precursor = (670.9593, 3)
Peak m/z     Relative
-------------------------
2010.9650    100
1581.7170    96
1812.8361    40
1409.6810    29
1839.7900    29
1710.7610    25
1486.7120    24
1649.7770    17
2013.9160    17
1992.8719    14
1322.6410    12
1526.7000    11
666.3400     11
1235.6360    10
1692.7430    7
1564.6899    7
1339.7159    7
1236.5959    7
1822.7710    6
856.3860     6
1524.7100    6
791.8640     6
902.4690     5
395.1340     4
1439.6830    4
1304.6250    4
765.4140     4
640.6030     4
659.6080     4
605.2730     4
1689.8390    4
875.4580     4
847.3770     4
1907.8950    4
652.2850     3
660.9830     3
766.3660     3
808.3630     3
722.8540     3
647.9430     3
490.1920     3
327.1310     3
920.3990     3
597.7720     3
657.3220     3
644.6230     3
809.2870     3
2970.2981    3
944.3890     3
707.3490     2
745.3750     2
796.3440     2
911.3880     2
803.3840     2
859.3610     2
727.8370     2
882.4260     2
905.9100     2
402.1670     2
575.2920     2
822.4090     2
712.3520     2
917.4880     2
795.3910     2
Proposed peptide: GNEEGDSSGFEHVFSGEVK
Reliability: very strong
PTMs: none | Theoretical neutral mass: 2009.8603 Da | Precursor mass error: -2.1 ppm | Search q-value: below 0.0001
Fragment assignments:
666.3400 → y6
765.4140 → y7
902.4690 → y8
1322.6410 → y12
1409.6810 → y13
1524.7100 → y14
1581.7170 → y15
1710.7610 → y16
1839.7900 → y17
920.3990 → y17²⁺
1304.6250 → y12-H2O
1564.6899 → y15-NH3
1692.7430 → y16-H2O
847.3770 → y16-NH3²⁺
1822.7710 → y17-NH3
911.3880 → y17-H2O²⁺

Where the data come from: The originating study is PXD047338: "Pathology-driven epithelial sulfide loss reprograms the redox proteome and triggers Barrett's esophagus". Organism of origin: Homo sapiens. Conditions of this sample: material: esophageal biopsy. The protease here was trypsin. Run on timsTOF Pro 2.